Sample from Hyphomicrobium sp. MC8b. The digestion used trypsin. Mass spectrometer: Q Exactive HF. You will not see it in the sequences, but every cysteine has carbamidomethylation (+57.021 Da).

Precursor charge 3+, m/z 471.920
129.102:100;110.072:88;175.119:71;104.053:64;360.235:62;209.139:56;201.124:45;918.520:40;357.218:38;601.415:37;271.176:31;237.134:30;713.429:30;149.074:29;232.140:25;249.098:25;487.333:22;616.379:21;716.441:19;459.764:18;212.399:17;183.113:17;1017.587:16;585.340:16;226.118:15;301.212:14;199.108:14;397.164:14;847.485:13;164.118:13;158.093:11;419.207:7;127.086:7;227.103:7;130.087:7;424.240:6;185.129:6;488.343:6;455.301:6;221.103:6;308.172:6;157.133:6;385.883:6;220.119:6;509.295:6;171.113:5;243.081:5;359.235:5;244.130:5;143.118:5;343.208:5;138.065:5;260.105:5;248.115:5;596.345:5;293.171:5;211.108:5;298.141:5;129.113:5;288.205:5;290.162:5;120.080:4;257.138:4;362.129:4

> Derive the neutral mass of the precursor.
The neutral mass is 1412.738 Da, from (m/z − 1.00728) × 3.

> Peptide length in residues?
Its length is 12 residues.

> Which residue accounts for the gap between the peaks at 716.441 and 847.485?
Spacing 131.044 -> methionine (M), residue mass 131.040.

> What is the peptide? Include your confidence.
MQHVAMDKLKGR
Confidence: 99%
Alternative assignments: -

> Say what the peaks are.
m/z 110.072: immonium H
m/z 175.119: y1
m/z 104.053: immonium M
m/z 360.235: y3
m/z 209.139: int(HV-CO)
m/z 918.520: y8
m/z 601.415: y5
m/z 237.134: int(HV)
m/z 232.140: y2
m/z 716.441: y6
m/z 459.764: y8 2+
m/z 1017.587: y9
m/z 301.212: y5 2+
m/z 397.164: b3
m/z 847.485: y7
m/z 158.093: y1-NH3
m/z 424.240: y7 2+
m/z 308.172: int(HVA)
m/z 509.295: y9 2+
m/z 171.113: int(VA)
m/z 243.081: b2-NH3
m/z 244.130: int(DK)
m/z 143.118: int(VA-CO)
m/z 343.208: y3-NH3
m/z 260.105: b2
m/z 129.113: immonium R

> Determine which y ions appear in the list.
y1, y2, y3, y5, y6, y7, y8 and y9.